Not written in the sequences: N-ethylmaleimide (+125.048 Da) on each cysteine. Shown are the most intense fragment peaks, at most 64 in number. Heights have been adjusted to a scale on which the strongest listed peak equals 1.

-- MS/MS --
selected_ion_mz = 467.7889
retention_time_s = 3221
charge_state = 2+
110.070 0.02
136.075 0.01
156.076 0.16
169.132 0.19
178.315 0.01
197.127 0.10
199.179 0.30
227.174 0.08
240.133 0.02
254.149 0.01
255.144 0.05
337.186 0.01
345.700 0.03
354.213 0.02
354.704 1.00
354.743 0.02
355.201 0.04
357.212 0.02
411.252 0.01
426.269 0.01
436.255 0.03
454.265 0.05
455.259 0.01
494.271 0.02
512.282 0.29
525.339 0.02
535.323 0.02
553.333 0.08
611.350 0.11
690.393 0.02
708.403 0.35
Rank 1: LIPVGTVVH
Confidence: very strong, 99%
Close rivals: none found
Calculated mass: 933.5648 Da
Backbone bonds with an ion: 7 of 8
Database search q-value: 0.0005
Measured neutral mass: 933.563 Da
Peptide ends: one end was not made by the enzyme
Order taken from the database: none
Peak identities: 110.07 -> Imm-H, 156.08 -> y1, 169.13 -> int(PV-CO), 197.13 -> int(PV), 199.18 -> a2, 227.17 -> b2, 254.15 -> int(PVG), 255.14 -> y2, 345.70 -> y7-H2O 2+, 354.21 -> y3, 354.70 -> y7 2+, 357.21 -> int(VGTV), 454.27 -> int(PVGTV), 455.26 -> y4, 494.27 -> y5-H2O, 512.28 -> y5, 553.33 -> int(PVGTVV), 611.35 -> y6, 690.39 -> y7-H2O, 708.40 -> y7

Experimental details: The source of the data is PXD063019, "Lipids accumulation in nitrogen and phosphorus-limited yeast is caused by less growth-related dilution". Organisms in this study: Yarrowia lipolytica and Rhodotorula toruloides. Experimental condition: strain: IFO0880; material: cells; method: label-free data-dependent acquisition, Orbitrap Fusion Lumos. The digesting enzyme was trypsin. Fragmentation technique: HCD.